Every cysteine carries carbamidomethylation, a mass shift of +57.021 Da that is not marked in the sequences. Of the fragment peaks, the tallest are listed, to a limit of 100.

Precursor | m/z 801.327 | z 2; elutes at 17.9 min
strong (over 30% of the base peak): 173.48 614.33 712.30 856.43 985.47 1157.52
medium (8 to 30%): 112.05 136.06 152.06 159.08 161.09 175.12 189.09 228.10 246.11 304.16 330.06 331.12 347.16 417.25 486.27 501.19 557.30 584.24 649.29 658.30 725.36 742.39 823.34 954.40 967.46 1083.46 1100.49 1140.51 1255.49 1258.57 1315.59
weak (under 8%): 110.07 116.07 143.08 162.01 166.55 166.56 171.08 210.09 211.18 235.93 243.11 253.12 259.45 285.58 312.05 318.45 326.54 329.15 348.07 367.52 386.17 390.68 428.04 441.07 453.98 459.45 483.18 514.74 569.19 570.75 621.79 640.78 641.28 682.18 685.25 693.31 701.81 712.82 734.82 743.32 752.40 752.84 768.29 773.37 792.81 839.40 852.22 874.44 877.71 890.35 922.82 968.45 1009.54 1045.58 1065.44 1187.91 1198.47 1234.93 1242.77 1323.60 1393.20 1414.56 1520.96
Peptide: TSGTGDENQGAS[+79.9663]LER (very strong)
PTMs: phosphorylation on S12
Chemical formula: C58H97N20O31P
Calculated mass: 1600.6366 Da
Cleavages seen: 11 of 14
Source protein: Translation initiation factor IF-2 (infB, T0BQC8)
Taxon: Alicyclobacillus acidoterrestris
Order not fixed by the main ion series: T1-S2, N8-Q9, G10-A11
Fragment assignments:
  175.12 y1
  304.16 y2
  417.25 y3
  584.24 y4
  712.30 y6
  954.40 y8
  1083.46 y9
  1198.47 y10
  1255.49 y11
  189.09 b2
  246.11 b3
  347.16 b4
  890.35 b9
  486.27 y4-98
  557.30 y5-98
  614.33 y6-98
  742.39 y7-98
  823.34 y7-17
  856.43 y8-98
  985.47 y9-98
  1065.44 y9-18
  1100.49 y10-98
  1157.52 y11-98
  1258.57 y12-98
  1315.59 y13-98
  658.30 y13-98^2
  701.81 y14-98^2
  171.08 b2-18
  228.10 b3-18
  329.15 b4-18
  386.17 b5-18
  501.19 b6-18
  161.09 a2
  792.81 p-17^2
  159.08 int. GT
  243.11 int. NQ
  331.12 int. GTGD

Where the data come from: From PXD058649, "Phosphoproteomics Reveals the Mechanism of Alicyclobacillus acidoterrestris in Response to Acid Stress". Sample species: Alicyclobacillus acidoterrestris. The study asks how the juice-spoilage bacterium Alicyclobacillus acidoterrestris responds to acid stress at the level of protein phosphorylation. Log-phase cells were moved into medium at pH 2.0, 2.5, 3.0 or 4.0 (control) for 20 or 60 minutes and analysed by quantitative phosphoproteomics. Cells ground in liquid nitrogen, lysed in urea buffer, TCA precipitated, trypsin digested, reduced and alkylated; phosphopeptides enriched; LC-MS/MS on Q Exactive HF. Sample conditions: material: cells; medium: AAM medium. Proteolysis was carried out with trypsin. Acquisition: HCD on Q Exactive HF.